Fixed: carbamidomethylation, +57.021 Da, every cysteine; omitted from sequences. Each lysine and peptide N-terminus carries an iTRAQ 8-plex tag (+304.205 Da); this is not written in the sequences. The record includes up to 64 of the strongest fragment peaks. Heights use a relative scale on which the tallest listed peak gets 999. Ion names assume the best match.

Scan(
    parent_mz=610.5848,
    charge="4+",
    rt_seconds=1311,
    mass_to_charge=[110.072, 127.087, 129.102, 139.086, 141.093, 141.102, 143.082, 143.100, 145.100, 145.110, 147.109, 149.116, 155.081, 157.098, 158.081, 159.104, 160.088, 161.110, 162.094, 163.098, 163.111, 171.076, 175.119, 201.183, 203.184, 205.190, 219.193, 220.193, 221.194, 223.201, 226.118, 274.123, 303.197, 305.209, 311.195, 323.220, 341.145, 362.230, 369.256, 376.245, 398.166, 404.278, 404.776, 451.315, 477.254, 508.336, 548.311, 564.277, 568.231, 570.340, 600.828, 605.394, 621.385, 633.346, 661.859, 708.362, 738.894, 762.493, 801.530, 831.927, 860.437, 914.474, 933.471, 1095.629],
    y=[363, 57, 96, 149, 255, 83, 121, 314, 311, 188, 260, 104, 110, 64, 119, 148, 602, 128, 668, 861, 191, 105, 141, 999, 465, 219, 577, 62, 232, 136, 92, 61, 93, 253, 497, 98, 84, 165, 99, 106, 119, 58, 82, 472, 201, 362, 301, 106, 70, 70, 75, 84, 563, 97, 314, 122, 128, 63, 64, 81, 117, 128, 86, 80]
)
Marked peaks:
- internal PGA, 226.12
- tag ion, 305.21
- y3++, 311.20
- internal PGAD, 341.15
- b1, 362.23
- internal PGADG, 398.17
- y1, 451.32
- b2, 477.25
- y2, 508.34
- b5++, 548.31
- y3, 621.39
- b7++, 633.35
- b8++, 661.86
- b10++, 738.89
- b12++, 831.93
- b13++, 860.44
- b5, 1095.63
Match: GDKGEP[Oxidation]GGPGADGVP[Oxidation]GK
Confidence: 70%

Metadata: Sample: Homo sapiens. The study looks for proteins that differ in uterosacral ligament connective tissue between women with pelvic organ prolapse and control women. Tissue from four prolapse patients and four controls was labelled with iTRAQ, and the labelled samples were pooled and analysed together; candidates were checked by western blot. Experimental condition: material: uterosacral ligament connective tissue. Peptides were generated by digestion with trypsin. Acquired on Q Exactive.